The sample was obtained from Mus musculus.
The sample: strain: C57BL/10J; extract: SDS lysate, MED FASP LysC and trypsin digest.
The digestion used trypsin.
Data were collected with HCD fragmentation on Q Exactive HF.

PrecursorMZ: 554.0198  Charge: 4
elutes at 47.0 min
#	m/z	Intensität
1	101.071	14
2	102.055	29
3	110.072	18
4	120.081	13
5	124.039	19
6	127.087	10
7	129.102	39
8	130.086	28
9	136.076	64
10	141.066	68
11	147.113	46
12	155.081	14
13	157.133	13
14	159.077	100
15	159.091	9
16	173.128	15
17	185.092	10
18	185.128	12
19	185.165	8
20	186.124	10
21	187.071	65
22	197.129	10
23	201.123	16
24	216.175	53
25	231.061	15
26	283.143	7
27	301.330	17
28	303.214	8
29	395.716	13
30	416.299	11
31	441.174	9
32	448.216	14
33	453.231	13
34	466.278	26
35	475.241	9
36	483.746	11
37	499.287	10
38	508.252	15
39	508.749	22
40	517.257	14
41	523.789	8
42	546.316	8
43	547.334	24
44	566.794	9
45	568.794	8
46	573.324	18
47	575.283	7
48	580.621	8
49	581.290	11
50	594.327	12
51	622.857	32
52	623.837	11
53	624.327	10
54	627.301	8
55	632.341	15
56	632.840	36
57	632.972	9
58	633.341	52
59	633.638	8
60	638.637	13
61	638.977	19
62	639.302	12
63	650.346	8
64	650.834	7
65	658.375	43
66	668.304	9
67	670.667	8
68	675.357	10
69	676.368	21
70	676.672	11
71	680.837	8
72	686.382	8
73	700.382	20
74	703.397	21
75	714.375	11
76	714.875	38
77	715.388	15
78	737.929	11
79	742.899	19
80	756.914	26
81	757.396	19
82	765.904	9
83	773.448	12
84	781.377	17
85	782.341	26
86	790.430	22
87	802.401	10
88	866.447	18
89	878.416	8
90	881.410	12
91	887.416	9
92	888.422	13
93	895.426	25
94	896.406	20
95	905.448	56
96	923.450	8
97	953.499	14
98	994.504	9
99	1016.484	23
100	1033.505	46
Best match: GEISSHELNNVQDNEMLRK [confident, 99%]
Monoisotopic mass: 2212.0542 Da
Precursor error: -1.9 ppm
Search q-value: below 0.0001
From protein: Sodium/hydrogen exchanger 6 (Slc9a6, A1L3P4)
Order taken from the database: G1-E2, H6-L8, N14-E15
Ion assignments: 147.11 [y1 +K], 303.21 [y2 +R], 416.30 [y3 +L], 547.33 [y4 +M], 790.43 [y6 +NE], 395.72 [y6^2], 905.45 [y7 +D], 453.23 [y7^2], 1033.51 [y8 +Q], 517.26 [y8^2], 566.79 [y9^2 +V], 680.84 [y11^2 +NN], 580.62 [y14^3 +HEL], 638.64 [y16^3 +SS], 187.07 [b2 +GE], 129.10 [y1-H2O], 130.09 [y1-NH3], 658.38 [y5-H2O], 888.42 [y7-NH3], 1016.48 [y8-NH3], 508.25 [y8-H2O^2], 508.75 [y8-NH3^2], 159.08 [a2], 441.17 [internal-SSHE], 101.07 [imm Q], 102.06 [imm E], 110.07 [imm H], 638.98 [y16^3 13C]